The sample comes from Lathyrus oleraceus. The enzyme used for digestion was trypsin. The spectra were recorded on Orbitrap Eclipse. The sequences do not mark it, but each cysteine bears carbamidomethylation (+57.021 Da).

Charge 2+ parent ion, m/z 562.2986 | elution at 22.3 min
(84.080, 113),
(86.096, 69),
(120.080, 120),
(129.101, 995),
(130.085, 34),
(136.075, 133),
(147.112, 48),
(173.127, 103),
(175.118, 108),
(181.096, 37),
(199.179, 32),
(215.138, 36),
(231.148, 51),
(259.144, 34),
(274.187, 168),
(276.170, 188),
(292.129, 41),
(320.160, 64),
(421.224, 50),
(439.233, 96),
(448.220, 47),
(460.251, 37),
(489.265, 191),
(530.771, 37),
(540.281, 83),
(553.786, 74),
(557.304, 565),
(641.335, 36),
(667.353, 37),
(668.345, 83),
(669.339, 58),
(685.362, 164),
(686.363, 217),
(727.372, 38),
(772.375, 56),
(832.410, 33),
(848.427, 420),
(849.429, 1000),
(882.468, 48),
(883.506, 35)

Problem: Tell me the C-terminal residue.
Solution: R, arginine.

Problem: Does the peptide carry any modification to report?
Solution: No modification to report.

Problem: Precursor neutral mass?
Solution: A neutral mass of 1122.583 Da follows from (m/z − 1.00728) × 2.

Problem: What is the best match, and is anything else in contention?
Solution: FKYQPGEVR (99%)

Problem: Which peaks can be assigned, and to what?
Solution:
- immonium K-NH3, 84.080
- immonium F, 120.080
- immonium Y, 136.075
- y1, 175.118
- b2-NH3, 259.144
- y2, 274.187
- b2, 276.170
- internal-YQ, 292.129
- b3-H2O, 421.224
- b3, 439.233
- y4, 460.251
- y5-NH3, 540.281
- precursor-NH3^2, 553.786
- y5, 557.304
- y6-H2O, 667.353
- y6, 685.362
- y7, 848.427

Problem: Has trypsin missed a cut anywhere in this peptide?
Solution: Missed after K2; count 1.

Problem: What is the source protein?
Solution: cytochrome-b5 reductase (KIW84_032865, A0A9D4XYP2, Pisum sativum), residues 143 to 151.

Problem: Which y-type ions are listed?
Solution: y1, y2, y4, y5, y6 and y7.

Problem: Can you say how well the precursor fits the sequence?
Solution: m/z calculated: 562.2984. Resulting error: +0.4 ppm.